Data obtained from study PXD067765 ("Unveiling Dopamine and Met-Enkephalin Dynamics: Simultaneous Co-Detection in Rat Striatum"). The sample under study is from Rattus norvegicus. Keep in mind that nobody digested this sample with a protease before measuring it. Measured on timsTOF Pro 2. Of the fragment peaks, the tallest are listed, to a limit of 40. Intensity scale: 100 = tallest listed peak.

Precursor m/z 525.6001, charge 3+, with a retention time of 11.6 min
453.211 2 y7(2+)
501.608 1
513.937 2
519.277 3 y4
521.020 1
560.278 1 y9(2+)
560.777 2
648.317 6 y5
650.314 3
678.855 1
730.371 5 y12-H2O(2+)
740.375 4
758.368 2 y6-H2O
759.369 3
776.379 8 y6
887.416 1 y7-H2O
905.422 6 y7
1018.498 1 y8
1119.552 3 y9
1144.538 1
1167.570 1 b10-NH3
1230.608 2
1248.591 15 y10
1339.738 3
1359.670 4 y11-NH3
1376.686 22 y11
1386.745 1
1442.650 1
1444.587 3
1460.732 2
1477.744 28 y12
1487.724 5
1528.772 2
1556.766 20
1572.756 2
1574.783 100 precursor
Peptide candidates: {"PTKETIEQEKRSE": "99%"}
Modified residues: none | Intensity explained: 78% | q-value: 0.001 | From protein: Thymosin beta-10 (Tmsb10, P63312) | Position in protein: 30-42 | Taxon: Rattus norvegicus | Order taken from the database: K10-E13